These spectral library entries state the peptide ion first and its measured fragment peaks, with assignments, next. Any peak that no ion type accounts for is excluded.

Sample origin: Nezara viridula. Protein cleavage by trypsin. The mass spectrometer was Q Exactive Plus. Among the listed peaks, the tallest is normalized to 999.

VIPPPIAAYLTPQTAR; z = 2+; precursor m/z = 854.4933
(136.075, 29) (immonium Y), (175.118, 25) (y(1)), (185.165, 27) (a(2)),
(195.113, 28) (int(PP)), (213.159, 23) (b(2)), (405.249, 23) (int(IPPP)),
(572.317, 31) (y(5)), (651.365, 76) (y(12)(2+)), (673.359, 23) (y(6)),
(699.889, 435) (y(13)(2+)), (748.416, 999) (y(14)(2+)), (786.445, 19) (y(7)),
(949.509, 65) (y(8)), (1020.550, 66) (y(9)), (1091.582, 86) (y(10)),
(1301.727, 153) (y(12)), (1398.785, 61) (y(13)), (1495.809, 34) (y(14))
ID confidence: very high, 99%

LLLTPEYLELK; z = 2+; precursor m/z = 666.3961
(129.102, 54) (y(1)-H2O), (147.112, 64) (y(1)), (187.144, 86) (int(LT-CO)),
(199.180, 999) (a(2)), (215.139, 191) (int(LT)), (227.101, 65) (int(PE)),
(227.175, 961) (b(2)), (260.196, 76) (y(2)), (310.211, 74) (int(LLT-H2O)),
(328.223, 104) (int(LLT)), (340.259, 156) (b(3)), (371.226, 57) (y(3)-H2O),
(390.164, 74) (int(PEY)), (441.307, 96) (b(4)), (446.244, 314) (y(7)(2+)),
(496.764, 65) (y(8)(2+)), (503.247, 59) (int(PEYL)), (544.304, 84) (y(9)-H2O(2+)),
(632.293, 114) (int(PEYLE)), (745.371, 64) (int(PEYLEL)), (891.480, 879) (y(7)),
(992.527, 396) (y(8)), (1087.591, 56) (y(9)-H2O), (1105.611, 472) (y(9)),
(1218.694, 45) (y(10))
ID confidence: very high, 99%

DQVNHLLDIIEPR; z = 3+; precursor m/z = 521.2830
(110.071, 173) (immonium H), (175.119, 166) (y(1)), (227.065, 154) (b(2)-NH3),
(244.092, 376) (b(2)), (252.108, 102) (int(NH)), (255.144, 161) (y(2)-NH3),
(272.171, 999) (y(2)), (351.178, 171) (int(VNH)), (401.214, 318) (y(3)),
(514.298, 638) (y(4)), (594.264, 120) (b(5)), (627.383, 311) (y(5)),
(659.876, 118) (y(11)(2+)), (660.378, 119) (y(11)(2+) 13C), (707.348, 130) (b(6)),
(742.404, 445) (y(6)), (855.487, 283) (y(7)), (935.458, 393) (b(8)),
(968.577, 125) (y(8)), (1048.539, 108) (b(9))
ID confidence: very high, 99%

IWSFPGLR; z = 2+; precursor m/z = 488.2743
(70.066, 166) (immonium P), (86.097, 999) (immonium L/I), (120.081, 81) (immonium F),
(159.091, 315) (immonium W), (175.119, 73) (y(1)), (221.642, 34) (y(4)(2+)),
(272.175, 263) (a(2)), (300.170, 176) (b(2)), (369.191, 18) (b(3)-H2O),
(423.220, 37) (y(7)-NH3(2+)), (425.250, 93) (y(4)-NH3), (442.276, 214) (y(4)),
(589.344, 105) (y(5)), (676.376, 906) (y(6)), (862.455, 144) (y(7))
ID confidence: very high, 99%

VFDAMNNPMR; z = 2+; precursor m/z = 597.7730
(120.081, 752) (immonium F), (175.119, 189) (y(1)), (219.149, 823) (a(2)),
(229.093, 78) (int(NN)), (247.144, 230) (b(2)), (334.139, 97) (int(FDA)),
(362.170, 226) (b(3)), (403.212, 211) (y(3)), (631.298, 308) (y(5)),
(762.337, 287) (y(6)), (833.374, 410) (y(7)), (948.401, 999) (y(8)),
(1095.463, 208) (y(9))
ID confidence: very high, 99%

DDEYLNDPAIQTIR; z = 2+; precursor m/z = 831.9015
(136.076, 104) (immonium Y), (175.119, 120) (y(1)), (203.065, 48) (a(2)),
(231.061, 222) (b(2)), (245.075, 34) (int(DE)), (249.158, 53) (int(YL-CO)),
(265.117, 44) (int(EY-CO)), (277.153, 33) (int(YL)), (293.113, 79) (int(EY)),
(342.090, 45) (b(3)-H2O), (343.160, 19) (int(LND)), (360.103, 568) (b(3)),
(389.248, 123) (y(3)), (399.742, 21) (y(7)(2+)), (505.154, 28) (b(4)-H2O),
(506.220, 43) (int(YLND)), (517.308, 195) (y(4)), (523.166, 243) (b(4)),
(630.387, 51) (y(5)), (636.244, 50) (b(5)), (701.424, 53) (y(6)),
(798.481, 999) (y(7)), (865.320, 20) (b(7)), (913.507, 222) (y(8)),
(1027.551, 508) (y(9)), (1140.637, 257) (y(10)), (1303.702, 60) (y(11))
ID confidence: very high, 99%